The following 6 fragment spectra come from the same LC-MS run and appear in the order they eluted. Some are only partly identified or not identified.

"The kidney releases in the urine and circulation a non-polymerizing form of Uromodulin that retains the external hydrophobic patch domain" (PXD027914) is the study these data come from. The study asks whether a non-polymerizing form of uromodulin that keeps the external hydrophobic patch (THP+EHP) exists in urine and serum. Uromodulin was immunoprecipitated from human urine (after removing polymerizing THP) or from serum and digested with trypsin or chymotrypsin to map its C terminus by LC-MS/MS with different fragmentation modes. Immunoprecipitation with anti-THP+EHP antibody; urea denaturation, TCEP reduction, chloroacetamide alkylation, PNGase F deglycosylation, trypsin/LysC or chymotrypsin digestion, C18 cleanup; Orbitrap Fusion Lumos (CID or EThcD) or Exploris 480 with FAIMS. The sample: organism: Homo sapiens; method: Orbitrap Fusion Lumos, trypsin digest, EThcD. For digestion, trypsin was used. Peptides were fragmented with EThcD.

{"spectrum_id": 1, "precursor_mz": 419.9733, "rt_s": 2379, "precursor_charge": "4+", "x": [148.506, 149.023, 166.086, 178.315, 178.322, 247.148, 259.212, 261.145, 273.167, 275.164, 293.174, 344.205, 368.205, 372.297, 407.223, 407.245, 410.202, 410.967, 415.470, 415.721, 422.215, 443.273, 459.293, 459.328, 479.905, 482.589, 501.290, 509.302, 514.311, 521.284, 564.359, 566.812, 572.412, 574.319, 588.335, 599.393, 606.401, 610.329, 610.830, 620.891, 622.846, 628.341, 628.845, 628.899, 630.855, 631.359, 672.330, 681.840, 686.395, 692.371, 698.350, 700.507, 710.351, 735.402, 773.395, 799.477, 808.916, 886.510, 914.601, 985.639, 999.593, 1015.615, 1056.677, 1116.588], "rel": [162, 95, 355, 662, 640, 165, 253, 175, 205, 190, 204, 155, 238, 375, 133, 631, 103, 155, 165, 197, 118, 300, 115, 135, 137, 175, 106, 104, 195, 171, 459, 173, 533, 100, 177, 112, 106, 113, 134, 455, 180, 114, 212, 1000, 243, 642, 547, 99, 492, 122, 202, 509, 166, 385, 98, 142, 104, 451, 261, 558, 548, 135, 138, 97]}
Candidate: no reliable match
Precursor neutral mass: 1675.864 Da

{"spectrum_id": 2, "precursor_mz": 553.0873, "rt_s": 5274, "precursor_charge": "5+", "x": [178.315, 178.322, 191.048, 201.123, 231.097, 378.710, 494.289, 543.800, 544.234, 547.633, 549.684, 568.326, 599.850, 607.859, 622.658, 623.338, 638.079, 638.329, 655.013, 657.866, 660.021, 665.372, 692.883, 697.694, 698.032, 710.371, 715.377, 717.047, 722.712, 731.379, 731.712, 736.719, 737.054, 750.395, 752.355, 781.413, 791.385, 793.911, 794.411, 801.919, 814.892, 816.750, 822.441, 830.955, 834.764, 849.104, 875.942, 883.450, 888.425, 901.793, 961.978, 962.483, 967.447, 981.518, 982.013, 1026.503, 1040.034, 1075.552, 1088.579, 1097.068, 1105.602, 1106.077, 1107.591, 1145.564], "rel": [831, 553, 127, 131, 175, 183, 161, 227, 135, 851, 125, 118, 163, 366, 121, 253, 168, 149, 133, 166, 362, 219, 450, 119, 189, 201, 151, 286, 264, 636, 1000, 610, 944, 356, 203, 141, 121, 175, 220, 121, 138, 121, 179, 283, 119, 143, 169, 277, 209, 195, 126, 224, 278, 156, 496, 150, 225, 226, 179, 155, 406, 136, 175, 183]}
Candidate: not identified
Precursor neutral mass: 2760.400 Da

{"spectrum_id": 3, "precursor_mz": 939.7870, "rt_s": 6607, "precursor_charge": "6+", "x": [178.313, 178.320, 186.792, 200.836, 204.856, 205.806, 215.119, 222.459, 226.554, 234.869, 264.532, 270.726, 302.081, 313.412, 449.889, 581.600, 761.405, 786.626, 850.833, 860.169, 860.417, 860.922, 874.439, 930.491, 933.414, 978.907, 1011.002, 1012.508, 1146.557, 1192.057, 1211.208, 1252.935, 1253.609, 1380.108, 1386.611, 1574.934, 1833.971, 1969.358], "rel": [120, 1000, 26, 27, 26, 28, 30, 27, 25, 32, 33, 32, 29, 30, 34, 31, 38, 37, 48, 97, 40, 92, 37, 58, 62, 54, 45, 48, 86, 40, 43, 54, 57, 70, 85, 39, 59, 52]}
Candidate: no reliable match
Precursor neutral mass: 5632.678 Da

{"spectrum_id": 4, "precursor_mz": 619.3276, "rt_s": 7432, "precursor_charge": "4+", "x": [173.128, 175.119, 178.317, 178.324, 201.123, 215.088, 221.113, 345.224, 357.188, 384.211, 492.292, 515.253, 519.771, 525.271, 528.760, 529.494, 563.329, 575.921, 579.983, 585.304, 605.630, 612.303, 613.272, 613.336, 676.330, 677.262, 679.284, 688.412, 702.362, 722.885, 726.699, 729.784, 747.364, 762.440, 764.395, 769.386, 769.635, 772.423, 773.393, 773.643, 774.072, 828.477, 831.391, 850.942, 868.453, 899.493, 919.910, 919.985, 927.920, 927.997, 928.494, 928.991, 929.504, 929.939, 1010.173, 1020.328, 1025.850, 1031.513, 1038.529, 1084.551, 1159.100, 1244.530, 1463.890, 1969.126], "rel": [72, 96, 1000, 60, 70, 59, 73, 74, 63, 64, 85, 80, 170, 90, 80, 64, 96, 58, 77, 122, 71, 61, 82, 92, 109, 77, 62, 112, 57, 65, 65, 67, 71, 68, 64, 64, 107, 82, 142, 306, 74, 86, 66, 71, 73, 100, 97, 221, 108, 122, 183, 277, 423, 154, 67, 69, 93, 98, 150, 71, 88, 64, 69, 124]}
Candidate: none found
Precursor neutral mass: 2473.281 Da

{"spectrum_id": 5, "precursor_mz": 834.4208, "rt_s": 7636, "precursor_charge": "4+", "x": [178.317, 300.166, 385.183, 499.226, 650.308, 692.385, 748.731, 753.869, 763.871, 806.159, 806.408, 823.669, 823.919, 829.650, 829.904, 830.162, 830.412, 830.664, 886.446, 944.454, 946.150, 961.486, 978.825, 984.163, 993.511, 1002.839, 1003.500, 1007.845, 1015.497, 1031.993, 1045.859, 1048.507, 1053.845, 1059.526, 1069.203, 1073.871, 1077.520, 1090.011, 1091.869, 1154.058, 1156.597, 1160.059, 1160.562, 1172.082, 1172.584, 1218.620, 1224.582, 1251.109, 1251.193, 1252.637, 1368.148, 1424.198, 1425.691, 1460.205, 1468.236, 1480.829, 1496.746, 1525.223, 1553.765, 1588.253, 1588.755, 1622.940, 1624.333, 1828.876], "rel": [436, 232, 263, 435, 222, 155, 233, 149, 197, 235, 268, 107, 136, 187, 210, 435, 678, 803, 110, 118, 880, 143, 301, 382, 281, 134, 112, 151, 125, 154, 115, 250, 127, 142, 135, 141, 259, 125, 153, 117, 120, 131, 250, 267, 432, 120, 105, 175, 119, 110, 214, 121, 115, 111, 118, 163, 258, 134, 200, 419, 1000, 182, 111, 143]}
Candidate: no reliable match
Precursor neutral mass: 3333.654 Da

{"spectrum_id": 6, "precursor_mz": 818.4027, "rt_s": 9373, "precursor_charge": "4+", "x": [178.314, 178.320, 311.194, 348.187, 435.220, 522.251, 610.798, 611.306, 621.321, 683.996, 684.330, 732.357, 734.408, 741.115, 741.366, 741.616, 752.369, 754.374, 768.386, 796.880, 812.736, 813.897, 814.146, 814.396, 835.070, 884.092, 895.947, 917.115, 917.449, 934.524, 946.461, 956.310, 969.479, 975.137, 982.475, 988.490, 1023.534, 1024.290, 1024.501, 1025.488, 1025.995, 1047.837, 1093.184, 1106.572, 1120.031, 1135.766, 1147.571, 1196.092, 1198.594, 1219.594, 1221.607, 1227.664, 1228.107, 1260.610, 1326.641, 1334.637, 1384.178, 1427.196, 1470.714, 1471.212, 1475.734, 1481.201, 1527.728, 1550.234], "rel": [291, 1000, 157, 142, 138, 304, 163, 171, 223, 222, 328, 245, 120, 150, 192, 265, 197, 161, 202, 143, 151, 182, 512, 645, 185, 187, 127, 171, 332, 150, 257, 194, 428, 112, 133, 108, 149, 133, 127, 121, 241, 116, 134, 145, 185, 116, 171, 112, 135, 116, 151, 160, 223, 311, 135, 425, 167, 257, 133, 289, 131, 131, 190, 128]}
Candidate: RHFYLSIDGMPEEVVFEPLNEFVSSGGSK, 95%
Mass error: +3.5 ppm; Precursor neutral mass: 3269.582 Da
What each peak is:
ion	m/z
y4	348.187
y5	435.220
y6	522.251
y7	621.321
y8	768.386
y12	1221.607
y12²⁺	611.306
y19²⁺	1025.995
y21²⁺	1120.031
z8	752.369
z13	1334.637
z27²⁺	1481.201
b10²⁺	610.798
b17²⁺	1025.488
b17³⁺	683.996
b21³⁺	835.070
b22³⁺	884.092
b23³⁺	917.115
b25³⁺	975.137
c2	311.194
c5	734.408
c7	934.524
c9	1106.572
c12²⁺	732.357
c13²⁺	796.880
c15²⁺	895.947
c16²⁺	969.479
c20²⁺	1196.092
c21²⁺	1260.610
c24²⁺	1427.196
c25²⁺	1470.714
c27²⁺	1527.728
c28³⁺	1047.837
p-H2O⁴⁺	813.897
p-NH3⁴⁺	814.146
b17³⁺+i	684.330
p-NH3⁴⁺+i	814.396
b23³⁺+i	917.449
c25²⁺+i	1471.212